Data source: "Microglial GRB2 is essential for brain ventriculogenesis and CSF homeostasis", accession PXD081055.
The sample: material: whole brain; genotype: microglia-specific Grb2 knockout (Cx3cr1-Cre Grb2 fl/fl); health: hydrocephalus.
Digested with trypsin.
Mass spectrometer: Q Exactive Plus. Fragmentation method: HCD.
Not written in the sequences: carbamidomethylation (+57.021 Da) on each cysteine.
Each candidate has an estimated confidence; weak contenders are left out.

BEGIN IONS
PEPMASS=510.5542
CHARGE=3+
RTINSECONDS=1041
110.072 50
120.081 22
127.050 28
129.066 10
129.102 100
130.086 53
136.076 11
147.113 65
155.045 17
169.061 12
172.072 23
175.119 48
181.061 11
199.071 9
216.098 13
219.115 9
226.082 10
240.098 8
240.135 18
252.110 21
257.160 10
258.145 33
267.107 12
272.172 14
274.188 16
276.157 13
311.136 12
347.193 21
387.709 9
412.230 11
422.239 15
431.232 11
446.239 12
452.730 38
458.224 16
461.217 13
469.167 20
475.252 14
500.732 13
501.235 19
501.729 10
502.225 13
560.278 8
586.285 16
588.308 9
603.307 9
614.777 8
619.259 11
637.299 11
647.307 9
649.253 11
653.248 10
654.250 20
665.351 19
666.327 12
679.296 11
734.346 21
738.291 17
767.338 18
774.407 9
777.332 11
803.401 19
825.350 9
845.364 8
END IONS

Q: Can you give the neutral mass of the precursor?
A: 1528.641 Da = 3 × (m/z − 1.00728).

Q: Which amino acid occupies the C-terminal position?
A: R = arginine.

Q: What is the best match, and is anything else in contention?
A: HEDSPTESSEQGAR
Estimated confidence: 0.99
Lower-ranked matches: none close

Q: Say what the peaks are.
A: 110.072 (imm. H), 175.119 (y(1)), 226.082 (b(4)-H2O++), 267.107 (b(2)), 431.232 (y(4)), 469.167 (b(4)), 560.278 (y(5)), 647.307 (y(6)), 649.253 (b(6)-H2O), 734.346 (y(7)), 845.364 (y(8)-H2O)

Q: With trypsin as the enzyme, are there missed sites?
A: None.

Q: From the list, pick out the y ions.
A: y1, y4, y5, y6 and y7.

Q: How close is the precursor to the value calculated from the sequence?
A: The m/z calculates to 510.5536, so the error is +1.2 ppm.